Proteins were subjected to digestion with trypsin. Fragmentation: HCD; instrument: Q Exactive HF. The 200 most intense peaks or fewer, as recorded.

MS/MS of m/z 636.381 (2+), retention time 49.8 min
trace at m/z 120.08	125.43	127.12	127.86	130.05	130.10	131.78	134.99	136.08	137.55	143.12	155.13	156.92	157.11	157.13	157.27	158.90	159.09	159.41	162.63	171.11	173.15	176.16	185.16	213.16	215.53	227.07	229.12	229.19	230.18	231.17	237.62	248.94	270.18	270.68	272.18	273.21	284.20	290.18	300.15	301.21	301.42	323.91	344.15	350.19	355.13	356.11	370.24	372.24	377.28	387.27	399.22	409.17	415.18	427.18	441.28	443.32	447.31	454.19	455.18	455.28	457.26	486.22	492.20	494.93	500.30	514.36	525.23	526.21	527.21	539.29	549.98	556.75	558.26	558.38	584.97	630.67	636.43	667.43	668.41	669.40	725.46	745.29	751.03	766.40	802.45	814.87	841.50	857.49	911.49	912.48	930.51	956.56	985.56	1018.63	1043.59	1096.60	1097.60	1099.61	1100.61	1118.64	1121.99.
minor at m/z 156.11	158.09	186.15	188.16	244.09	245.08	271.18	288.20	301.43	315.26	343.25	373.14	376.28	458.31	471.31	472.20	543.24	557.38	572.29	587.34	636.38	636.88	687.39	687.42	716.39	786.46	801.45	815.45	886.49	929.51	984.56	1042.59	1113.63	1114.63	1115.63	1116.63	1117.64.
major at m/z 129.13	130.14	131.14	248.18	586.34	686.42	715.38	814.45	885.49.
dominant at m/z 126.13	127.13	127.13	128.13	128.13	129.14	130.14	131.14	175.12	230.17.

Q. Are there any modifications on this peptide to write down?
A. Yes, it has a TMT 6/10/11-plex tag on the N-terminus.

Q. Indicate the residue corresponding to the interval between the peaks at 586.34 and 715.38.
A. The interval measures 129.04 and matches glutamate (E), residue mass 129.04.

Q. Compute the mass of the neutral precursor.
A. Take the m/z, subtract 1.00728, multiply what remains by 2, and you get 1270.747 Da.

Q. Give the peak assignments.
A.
ion	m/z
y1 +R	175.12
y2 +L	288.20
y3 +V	387.27
y4 +A	458.31
y5 +V	557.38
y6 +E	686.42
y7 +D	801.45
y8 +Q	929.51
b1 +(tmt)-L	343.25
b2 +Q	471.31
b3 +D	586.34
b4 +E	715.38
b5 +V	814.45
b6 +A	885.49
b7 +V	984.56
y1-H2O	157.11
y1-NH3	158.09
y2-NH3	271.18
y3-NH3	370.24
y4-NH3	441.28
y6-H2O	668.41
y6-NH3	669.40
y8-H2O	911.49
y8-NH3	912.48
a1	315.26
a2	443.32
a4	687.39
a5	786.46
a6	857.49
a7	956.56
parent++	636.38
int VA-CO	143.12
int VA	171.11
int VL-CO	185.16
int VL	213.16
int DE-H2O	227.07
int EV	229.12
int QD	244.09
int DE	245.08
int VAV	270.18
int AVL	284.20
int EVA	300.15
int DEV	344.15
int QDE-H2O	355.13
int QDE	373.14
int EVAV	399.22
int DEVA	415.18
int QDEV	472.20
cleaved tag	230.17
reporter ion	126.13
reporter ion	127.12
reporter ion	127.13
reporter ion	127.13
reporter ion	128.13
reporter ion	128.13
reporter ion	129.13
reporter ion	129.14
reporter ion	130.14
reporter ion	130.14
reporter ion	131.14
reporter ion	131.14
cleaved tag 13C	231.17
y2-NH3 13C	272.18
y5 13C	558.38
b3 13C	587.34
parent++ 13C	636.88
y6 13C	687.42
b4 13C	716.39
y7 13C	802.45
b5 13C	815.45
b6 13C	886.49
y8 13C	930.51
b7 13C	985.56

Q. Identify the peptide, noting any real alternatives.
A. (tmt)-LQDEVAVLR
Probability correct: 0.99